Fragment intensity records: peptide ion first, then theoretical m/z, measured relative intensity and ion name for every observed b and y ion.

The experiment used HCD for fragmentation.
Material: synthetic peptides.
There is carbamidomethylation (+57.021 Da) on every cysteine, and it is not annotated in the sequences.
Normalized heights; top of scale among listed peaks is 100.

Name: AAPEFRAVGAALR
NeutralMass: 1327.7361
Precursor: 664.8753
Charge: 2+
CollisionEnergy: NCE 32
Mz: [480.791, 175.119, 593.838, 657.404, 1154.632, 1041.548, 487.299, 899.473, 450.240, 586.367, 672.346, 143.081, 970.510, 629.357, 842.452, 288.203, 430.277, 240.134, 743.383, 407.256, 485.759, 521.277, 359.240, 369.177]
rel: [100, 72, 42, 36, 29, 22, 22, 14, 13, 13, 11, 10, 10, 8, 5, 5, 4, 3, 3, 3, 3, 2, 2, 2]
label: ["y9^2", "y1", "y11^2", "y7", "b12", "b11", "y5", "b9", "b9^2", "y6", "b6", "b2", "b10", "y12^2", "b8", "y2", "y4", "b3", "b7", "y8^2", "b10^2", "b11^2", "y3", "b4"]

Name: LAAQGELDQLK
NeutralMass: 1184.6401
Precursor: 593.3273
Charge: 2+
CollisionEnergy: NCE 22
Mz: [501.267, 802.430, 185.128, 1001.526, 384.224, 536.785, 930.489, 147.113, 465.748, 256.166, 570.288, 745.409, 503.282, 616.366, 1072.563, 798.399, 388.255, 1039.542, 260.197]
rel: [100, 91, 62, 50, 35, 28, 27, 27, 23, 22, 19, 18, 16, 14, 11, 11, 9, 8, 7]
label: ["y9^2", "y7", "b2", "y9", "b4", "y10^2", "y8", "y1", "y8^2", "b3", "b6", "y6", "y4", "y5", "y10", "b8", "y3", "b10", "y2"]

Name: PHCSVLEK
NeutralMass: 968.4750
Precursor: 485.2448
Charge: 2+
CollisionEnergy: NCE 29
Mz: [436.718, 235.119, 735.371, 147.113, 872.429, 581.250, 694.334, 276.155, 389.239, 575.340, 823.377, 395.150, 482.182, 488.308, 291.129]
rel: [100, 58, 55, 28, 17, 14, 13, 12, 10, 10, 7, 5, 5, 3, 1]
label: ["y7^2", "b2", "y6", "y1", "y7", "b5", "b6", "y2", "y3", "y5", "b7", "b3", "b4", "y4", "b5^2"]